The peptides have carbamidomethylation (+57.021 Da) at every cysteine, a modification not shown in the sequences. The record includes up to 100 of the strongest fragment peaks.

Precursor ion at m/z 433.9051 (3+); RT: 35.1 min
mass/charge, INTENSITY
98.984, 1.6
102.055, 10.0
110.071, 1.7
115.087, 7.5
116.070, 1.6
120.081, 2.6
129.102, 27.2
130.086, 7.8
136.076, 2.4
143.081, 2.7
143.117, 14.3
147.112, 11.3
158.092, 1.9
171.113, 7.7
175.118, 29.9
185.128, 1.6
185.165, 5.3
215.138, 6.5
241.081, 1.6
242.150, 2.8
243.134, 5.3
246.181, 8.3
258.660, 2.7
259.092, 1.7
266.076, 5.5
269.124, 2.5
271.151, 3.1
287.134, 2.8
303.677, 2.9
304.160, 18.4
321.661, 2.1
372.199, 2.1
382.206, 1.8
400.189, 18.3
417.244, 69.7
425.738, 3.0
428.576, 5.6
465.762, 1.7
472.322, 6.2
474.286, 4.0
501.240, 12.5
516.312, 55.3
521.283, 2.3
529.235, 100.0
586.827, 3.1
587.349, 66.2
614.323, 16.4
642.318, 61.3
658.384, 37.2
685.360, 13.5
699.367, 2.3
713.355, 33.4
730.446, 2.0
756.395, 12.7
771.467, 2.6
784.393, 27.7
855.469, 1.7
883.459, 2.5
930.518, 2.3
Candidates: {"RNEELAAVLER": 0.99}
Mass error: -0.6 ppm
Cleavages seen: 9 of 10
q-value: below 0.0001
Observed mass: 1298.693 Da
Explained peaks: y1 at 175.118; y2 at 304.160; y3 at 417.244; y4 at 516.312; y4 2+ at 258.660; y5 at 587.349; y6 at 658.384; y7 at 771.467; b2 at 271.151; b3 at 400.189; b4 at 529.235; b5 at 642.318; b5 2+ at 321.661; b6 at 713.355; b7 at 784.393; b8 at 883.459; y1-NH3 at 158.092; y2-NH3 at 287.134; a3 at 372.199; a4 at 501.240; a5 at 614.323; a6 at 685.360; a7 at 756.395; a8 at 855.469; int. AA-CO at 115.087; int. AA at 143.081; int. AV-CO at 143.117; int. AV at 171.113; int. LA at 185.128; int. EL-CO at 215.138; int. EE-H2O at 241.081; int. AAV at 242.150; int. EL at 243.134; int. EE at 259.092; immonium E at 102.055

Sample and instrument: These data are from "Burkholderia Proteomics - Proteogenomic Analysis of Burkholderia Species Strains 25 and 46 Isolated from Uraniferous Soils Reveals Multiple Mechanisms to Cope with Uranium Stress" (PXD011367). The material is from Burkholderia sp. H5.7(2011). Sample conditions: strain: SRS-46; genome: SAMN08567954; material: cells; treatment: untreated (no uranium); dose: 0 µM uranium; time: 1 day; medium: 4 M medium with 0.04% yeast extract. Proteolysis was carried out with trypsin. The instrument was Q Exactive.